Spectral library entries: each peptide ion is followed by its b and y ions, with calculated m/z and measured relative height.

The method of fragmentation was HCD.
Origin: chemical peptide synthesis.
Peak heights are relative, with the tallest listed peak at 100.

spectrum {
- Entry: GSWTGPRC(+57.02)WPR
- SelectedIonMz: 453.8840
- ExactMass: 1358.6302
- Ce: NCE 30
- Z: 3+
mz,Intensity,annotation
515.256,100,y8++
608.296,73,y9++
464.732,40,y7++
175.119,8,y1
145.061,8,b2
436.221,7,y6++
272.172,5,y2
618.282,2,y4
651.812,1,y10++
458.251,1,y3
}

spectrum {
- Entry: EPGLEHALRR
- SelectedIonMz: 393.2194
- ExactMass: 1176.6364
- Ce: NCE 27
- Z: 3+
mz,Intensity,annotation
476.278,100,y8++
391.225,46,y6++
326.704,28,y5++
175.119,11,y1
447.767,8,y7++
258.174,5,y4++
524.804,4,y9++
397.208,2,b4
515.341,1,y4
222.656,1,y3++
502.270,1,b9++
444.304,1,y3
}

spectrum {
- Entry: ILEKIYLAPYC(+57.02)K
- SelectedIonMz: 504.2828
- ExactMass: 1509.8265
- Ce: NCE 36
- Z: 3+
mz,Intensity,annotation
567.260,100,y4
307.143,71,y2
470.207,30,y3
638.297,29,y5
284.133,27,y4++
760.460,17,b6
914.444,16,y7
484.313,13,b4
227.175,13,b2
597.397,11,b5
751.381,10,y6
1027.528,7,y8
147.113,6,y1
873.544,4,b7
356.218,4,b3
578.315,2,y9++
1155.623,1,y9
944.582,1,b8
319.652,1,y5++
376.194,1,y6++
380.734,1,b6++
}